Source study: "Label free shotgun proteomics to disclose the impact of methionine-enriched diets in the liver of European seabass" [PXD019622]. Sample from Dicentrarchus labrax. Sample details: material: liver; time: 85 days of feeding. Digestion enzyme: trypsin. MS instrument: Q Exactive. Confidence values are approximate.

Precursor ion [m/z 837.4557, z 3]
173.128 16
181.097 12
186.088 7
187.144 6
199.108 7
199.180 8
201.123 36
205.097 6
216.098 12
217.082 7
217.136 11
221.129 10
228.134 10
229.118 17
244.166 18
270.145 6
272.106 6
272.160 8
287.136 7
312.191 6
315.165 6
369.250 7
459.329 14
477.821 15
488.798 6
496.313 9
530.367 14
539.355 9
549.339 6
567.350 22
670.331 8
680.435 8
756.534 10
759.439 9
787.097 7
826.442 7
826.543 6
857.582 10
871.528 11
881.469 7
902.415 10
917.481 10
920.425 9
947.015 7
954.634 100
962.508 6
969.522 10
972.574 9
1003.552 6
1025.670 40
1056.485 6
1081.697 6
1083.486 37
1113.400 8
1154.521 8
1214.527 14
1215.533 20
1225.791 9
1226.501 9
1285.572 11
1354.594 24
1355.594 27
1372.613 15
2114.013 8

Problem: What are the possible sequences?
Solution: SAGVAFHSYYMASIAPTLLAALKK
Certainty: firm, 99%

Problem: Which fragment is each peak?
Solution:
- SI-CO internal, 173.128
- PT-H2O internal, 181.097
- PT internal, 199.108
- SI internal, 201.123
- b3, 216.098
- AGV internal, 228.134
- APT internal, 270.145
- ASI internal, 272.160
- PTL internal, 312.191
- b4, 315.165
- LLAA internal, 369.250
- y4, 459.329
- y9++, 477.821
- PTLLA internal, 496.313
- y5, 530.367
- PTLLAA internal, 567.350
- b7, 670.331
- y7, 756.534
- y8, 857.582
- b9-H2O, 902.415
- b9, 920.425
- y9, 954.634
- y10, 1025.670
- b10, 1083.486
- b11, 1214.527
- b11 13C, 1215.533
- y12, 1225.791
- b12, 1285.572
- b13-H2O, 1354.594
- b13-H2O 13C, 1355.594

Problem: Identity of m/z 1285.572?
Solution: You are looking at b12 at m/z 1285.572, which corresponds to the first 12 residues (SAGVAFHSYYMA), charge 1+.

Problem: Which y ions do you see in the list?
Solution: y4, y5, y7, y8, y9, y10 and y12.

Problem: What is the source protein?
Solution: Fatty acid synthase (A0A8C4H7B7), residues 713 to 736; it is shared, with other genes numbering 6.

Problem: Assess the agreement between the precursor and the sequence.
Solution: Error in ppm: +2.0 (calculated m/z 837.4540).